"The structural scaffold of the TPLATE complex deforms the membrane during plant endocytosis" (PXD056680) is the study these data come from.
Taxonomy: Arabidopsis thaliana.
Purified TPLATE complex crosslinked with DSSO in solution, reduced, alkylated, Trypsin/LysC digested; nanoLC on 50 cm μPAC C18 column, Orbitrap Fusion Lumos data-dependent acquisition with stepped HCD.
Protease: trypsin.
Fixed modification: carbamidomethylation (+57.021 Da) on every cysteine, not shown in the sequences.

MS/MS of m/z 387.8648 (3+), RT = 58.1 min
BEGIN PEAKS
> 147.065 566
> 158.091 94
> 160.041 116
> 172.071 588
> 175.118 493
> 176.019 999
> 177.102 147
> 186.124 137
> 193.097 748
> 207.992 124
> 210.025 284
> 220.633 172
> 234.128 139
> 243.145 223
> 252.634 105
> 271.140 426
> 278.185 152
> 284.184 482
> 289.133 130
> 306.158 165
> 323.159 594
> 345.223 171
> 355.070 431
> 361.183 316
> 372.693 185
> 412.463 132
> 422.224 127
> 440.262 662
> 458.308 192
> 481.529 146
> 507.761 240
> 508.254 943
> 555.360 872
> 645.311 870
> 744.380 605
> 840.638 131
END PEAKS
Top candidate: FGNVVHFGER 0.99
Calculated mass: 1160.5727 Da
Error: -0.1 ppm
Share of listed intensity explained: 39%
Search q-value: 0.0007
Measured neutral mass: 1160.573 Da
Residues whose order the peaks leave open: G2-N3, G8-E9
What each peak is:
BEGIN PEAKS
> 147.065 566 none
> 158.091 94 y(1)-NH3
> 160.041 116 none
> 172.071 588 none
> 175.118 493 y(1)
> 176.019 999 none
> 177.102 147 a(2)
> 186.124 137 none
> 193.097 748 none
> 207.992 124 none
> 210.025 284 none
> 220.633 172 none
> 234.128 139 none
> 243.145 223 none
> 252.634 105 none
> 271.140 426 int. GNV
> 278.185 152 none
> 284.184 482 none
> 289.133 130 none
> 306.158 165 none
> 323.159 594 y(5)^2+
> 345.223 171 none
> 355.070 431 none
> 361.183 316 y(3)
> 372.693 185 y(6)^2+
> 412.463 132 none
> 422.224 127 y(7)^2+
> 440.262 662 none
> 458.308 192 none
> 481.529 146 none
> 507.761 240 y(9)^2+
> 508.254 943 y(4)
> 555.360 872 none
> 645.311 870 y(5)
> 744.380 605 y(6)
> 840.638 131 none
END PEAKS